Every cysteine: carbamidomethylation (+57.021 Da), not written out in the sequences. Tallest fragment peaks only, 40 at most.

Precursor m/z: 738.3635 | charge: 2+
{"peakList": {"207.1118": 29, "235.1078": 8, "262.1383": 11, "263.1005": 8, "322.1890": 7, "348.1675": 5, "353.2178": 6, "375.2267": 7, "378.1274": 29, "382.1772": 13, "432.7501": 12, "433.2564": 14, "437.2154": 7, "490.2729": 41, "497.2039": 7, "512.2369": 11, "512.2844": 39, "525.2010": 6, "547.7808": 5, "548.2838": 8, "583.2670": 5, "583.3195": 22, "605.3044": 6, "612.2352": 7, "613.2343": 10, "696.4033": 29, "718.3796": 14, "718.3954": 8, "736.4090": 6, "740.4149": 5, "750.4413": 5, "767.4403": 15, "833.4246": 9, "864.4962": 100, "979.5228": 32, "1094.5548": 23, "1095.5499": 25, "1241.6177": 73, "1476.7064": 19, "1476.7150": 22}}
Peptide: SFFDDPALAHLDK
Confidence in the match: 99%
Runners-up: n/a
Mods: none
Calculated mass: 1474.7092 Da
Precursor error: +2.2 ppm
Intensity explained: 78%
Cleavages seen: 10 of 12
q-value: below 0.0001
Protein: TetR-family transcriptional regulator (CCNA_03296, A0A0H3CCR9)
Labelled peaks:
- 864.4962: y8
- 1241.6177: y11
- 490.2729: y9 2+
- 512.2844: y4
- 979.5228: y9
- 696.4033: y6
- 378.1274: internal FDD
- 207.1118: a2
- 1095.5499: y10 13C
- 1094.5548: y10
- 583.3195: y5
- 767.4403: y7
- 382.1772: b3
- 432.7501: y8 2+
- 262.1383: y2
- 235.1078: b2
- 375.2267: y3
- 437.2154: internal AHLD
- 612.2352: b5
- 322.1890: internal LAH
- 497.2039: b4
- 525.2010: internal FFDD
- 353.2178: internal PALA
- 547.7808: y10 2+

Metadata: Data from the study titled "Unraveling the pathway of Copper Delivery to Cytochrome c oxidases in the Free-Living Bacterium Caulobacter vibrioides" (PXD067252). The biological source of the sample is Caulobacter vibrioides NA1000. The digestion used trypsin. Instrument: timsTOF Pro.